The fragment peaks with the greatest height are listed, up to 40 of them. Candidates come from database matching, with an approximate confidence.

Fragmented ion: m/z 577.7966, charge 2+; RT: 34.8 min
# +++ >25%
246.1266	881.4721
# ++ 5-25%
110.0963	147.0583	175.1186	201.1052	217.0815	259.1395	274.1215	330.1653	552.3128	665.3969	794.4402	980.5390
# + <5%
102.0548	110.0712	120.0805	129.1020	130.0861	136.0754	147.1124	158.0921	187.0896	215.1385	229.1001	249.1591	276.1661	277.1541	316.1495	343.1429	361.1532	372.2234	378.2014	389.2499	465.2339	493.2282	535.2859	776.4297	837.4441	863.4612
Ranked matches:
- (+43.01)-MVSEIYLTR	almost certain
PTMs: carbamylation on the N-terminus
Chemical formula: C50H83N13O16S
Theoretical neutral mass: 1153.5801 Da
Error: -1.3 ppm
Matched intensity: 89%
Labelled peaks:
a2: 246.1266
y7: 881.4721
y5: 665.3969
y4: 552.3128
y1: 175.1186
y8: 980.5390
internal SEI: 330.1653
a1: 147.0583
b2: 274.1215
y6: 794.4402
internal SE: 217.0815
y2-NH3: 259.1395
Imm-Y: 136.0754
internal SEIY: 493.2282
y3-NH3: 372.2234
internal IY: 277.1541
y3: 389.2499
b3: 361.1532
y2: 276.1661
y4-NH3: 535.2859
y7-H2O: 863.4612
internal LT: 215.1385
internal IY-CO: 249.1591
y1-NH3: 158.0921
b3-H2O: 343.1429
Imm-E: 102.0548
y6-H2O: 776.4297
internal YLT: 378.2014
internal VSE: 316.1495

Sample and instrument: Sample from Homo sapiens. Sample conditions: clinical group: histologically normal; time: fetal; material: brain; extract: SDS-PAGE gel protein fractionation; method: gel fractionation, LTQ Orbitrap Velos; fraction: 05. The sample was digested using trypsin. Fragmented using HCD.